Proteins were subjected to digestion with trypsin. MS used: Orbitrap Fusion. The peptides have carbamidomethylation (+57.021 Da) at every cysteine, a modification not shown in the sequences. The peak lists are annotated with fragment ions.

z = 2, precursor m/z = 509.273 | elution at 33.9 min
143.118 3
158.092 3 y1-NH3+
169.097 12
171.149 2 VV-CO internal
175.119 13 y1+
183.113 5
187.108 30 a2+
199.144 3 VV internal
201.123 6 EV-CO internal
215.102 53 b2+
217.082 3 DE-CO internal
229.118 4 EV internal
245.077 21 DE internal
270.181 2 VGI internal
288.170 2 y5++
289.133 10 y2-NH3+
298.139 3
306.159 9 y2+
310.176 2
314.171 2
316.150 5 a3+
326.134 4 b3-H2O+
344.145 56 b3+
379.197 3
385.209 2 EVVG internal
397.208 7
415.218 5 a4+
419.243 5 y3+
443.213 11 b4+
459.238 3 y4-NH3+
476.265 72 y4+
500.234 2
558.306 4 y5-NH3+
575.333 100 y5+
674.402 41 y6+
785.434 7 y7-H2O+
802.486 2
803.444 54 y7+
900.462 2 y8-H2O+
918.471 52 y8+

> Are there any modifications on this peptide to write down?
No modifications to list.

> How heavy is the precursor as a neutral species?
1016.531 Da [(m/z − 1.00728) × 2].

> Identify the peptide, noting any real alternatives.
* VDEVVGIMR	confident